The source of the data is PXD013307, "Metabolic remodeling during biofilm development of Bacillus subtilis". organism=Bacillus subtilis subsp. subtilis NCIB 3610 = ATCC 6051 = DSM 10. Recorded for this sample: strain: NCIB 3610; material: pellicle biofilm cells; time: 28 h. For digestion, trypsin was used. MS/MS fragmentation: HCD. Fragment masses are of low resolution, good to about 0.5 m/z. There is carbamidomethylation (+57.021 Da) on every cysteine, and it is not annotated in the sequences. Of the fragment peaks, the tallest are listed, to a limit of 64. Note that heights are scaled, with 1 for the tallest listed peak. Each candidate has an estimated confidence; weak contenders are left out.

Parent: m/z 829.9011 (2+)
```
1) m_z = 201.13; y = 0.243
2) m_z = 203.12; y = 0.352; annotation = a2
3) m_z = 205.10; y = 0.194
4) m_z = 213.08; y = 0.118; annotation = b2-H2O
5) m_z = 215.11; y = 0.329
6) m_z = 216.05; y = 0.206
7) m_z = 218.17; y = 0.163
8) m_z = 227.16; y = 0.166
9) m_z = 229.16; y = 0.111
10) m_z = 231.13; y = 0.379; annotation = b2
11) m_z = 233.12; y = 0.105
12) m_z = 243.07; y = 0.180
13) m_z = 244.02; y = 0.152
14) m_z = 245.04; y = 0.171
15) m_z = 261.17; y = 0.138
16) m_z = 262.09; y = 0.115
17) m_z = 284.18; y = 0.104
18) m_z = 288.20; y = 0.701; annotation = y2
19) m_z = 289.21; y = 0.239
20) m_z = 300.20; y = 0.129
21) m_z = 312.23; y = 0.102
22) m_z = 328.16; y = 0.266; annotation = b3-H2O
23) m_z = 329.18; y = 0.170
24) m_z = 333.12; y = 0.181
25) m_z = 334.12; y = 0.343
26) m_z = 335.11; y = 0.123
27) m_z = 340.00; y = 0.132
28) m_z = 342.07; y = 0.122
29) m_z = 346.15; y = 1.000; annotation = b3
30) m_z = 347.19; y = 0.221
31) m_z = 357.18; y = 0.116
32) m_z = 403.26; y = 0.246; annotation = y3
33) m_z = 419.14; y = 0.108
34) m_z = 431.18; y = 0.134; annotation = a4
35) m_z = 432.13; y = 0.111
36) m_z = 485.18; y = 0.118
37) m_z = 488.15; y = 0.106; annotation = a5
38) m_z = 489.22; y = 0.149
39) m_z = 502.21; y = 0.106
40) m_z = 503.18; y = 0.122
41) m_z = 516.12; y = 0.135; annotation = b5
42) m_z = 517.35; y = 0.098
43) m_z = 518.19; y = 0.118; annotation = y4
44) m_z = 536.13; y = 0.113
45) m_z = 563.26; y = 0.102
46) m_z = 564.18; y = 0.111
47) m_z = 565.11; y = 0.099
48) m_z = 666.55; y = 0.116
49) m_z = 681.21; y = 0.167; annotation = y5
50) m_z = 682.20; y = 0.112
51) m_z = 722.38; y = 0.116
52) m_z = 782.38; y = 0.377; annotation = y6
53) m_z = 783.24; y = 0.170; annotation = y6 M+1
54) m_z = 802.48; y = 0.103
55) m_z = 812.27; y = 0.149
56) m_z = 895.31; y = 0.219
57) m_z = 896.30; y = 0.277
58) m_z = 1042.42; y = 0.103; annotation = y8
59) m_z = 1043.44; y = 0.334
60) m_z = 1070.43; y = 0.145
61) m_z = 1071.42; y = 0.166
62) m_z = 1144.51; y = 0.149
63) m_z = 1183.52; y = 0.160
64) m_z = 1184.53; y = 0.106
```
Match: TEDIGTFLTYDDLR
Certainty: 99%
Formula: C73H111N17O27
Monoisotopic mass: 1657.7835 Da
Mass error: +2.5 ppm
Intensity explained: 36%
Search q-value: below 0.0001
Protein's organism: Bacillus subtilis
Neutral mass: 1657.788 Da